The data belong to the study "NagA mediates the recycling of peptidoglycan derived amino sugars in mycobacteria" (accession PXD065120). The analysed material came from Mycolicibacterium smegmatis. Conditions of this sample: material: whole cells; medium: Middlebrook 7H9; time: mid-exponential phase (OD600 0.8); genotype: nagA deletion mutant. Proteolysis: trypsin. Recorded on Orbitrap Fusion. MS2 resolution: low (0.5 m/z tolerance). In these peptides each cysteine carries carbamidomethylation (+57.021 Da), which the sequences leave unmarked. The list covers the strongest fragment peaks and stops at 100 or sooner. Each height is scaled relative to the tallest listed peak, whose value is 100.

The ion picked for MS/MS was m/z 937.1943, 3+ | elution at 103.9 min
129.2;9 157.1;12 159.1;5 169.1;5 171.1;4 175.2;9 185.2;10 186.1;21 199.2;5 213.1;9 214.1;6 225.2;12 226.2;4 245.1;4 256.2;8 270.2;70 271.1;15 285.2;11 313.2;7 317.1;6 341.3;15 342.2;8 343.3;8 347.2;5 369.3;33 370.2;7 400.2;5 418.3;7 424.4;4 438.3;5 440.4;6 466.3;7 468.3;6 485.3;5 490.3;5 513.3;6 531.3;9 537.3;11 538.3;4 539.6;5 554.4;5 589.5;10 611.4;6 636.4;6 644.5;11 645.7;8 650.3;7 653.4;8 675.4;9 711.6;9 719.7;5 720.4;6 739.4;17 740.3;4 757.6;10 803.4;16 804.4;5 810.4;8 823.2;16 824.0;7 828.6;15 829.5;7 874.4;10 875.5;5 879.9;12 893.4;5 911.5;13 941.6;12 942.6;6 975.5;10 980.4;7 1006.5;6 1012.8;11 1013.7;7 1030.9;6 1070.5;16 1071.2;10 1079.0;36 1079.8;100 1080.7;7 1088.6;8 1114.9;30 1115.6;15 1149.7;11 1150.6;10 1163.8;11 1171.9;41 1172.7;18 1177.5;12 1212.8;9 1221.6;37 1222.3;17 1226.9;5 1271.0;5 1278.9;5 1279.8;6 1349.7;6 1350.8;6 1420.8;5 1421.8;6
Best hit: GVLVVNAPTSNIHSAAEHAIALLLATAR
Assignment confidence: 99%
PTMs: none
Molecular formula: C124H209N37O37
Monoisotopic mass: 2808.5610 Da
Precursor error: +0.0 ppm
Backbone bonds with an ion: 18 of 27
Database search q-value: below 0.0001
Protein: D-3-phosphoglycerate dehydrogenase (serA, I7FJ29)
Species: Mycolicibacterium smegmatis
Marked peaks: y1 = 175.2, y3 = 347.2, y4 = 418.3, y5 = 531.3, y6 = 644.5, y8 = 828.6, y9 = 941.6, y10 = 1012.8, y11 = 1149.7, y12 = 1278.9, y13 = 1349.7, y13++ = 675.4, y14 = 1420.8, y16++ = 823.2, y21++ = 1079.0, y22++ = 1114.9, y23++ = 1171.9, y24++ = 1221.6, y25++ = 1271.0, b3 = 270.2, b4 = 369.3, b4++ = 185.2, b5 = 468.3, b7 = 653.4, y4-H2O = 400.2, y5-H2O = 513.3, y7-H2O = 739.4, b7-NH3 = 636.4, a4 = 341.3, a5 = 440.4, a6 = 554.4, b2 or y1-H2O = 157.1, y7 or b16-H2O++ = 757.6, b4 M+1 = 370.2, y7-H2O M+1 = 740.3, y8 M+1 = 829.5, y9 M+1 = 942.6, y10 M+1 = 1013.7, y11 M+1 = 1150.6, y13 M+1 = 1350.8, y14 M+1 = 1421.8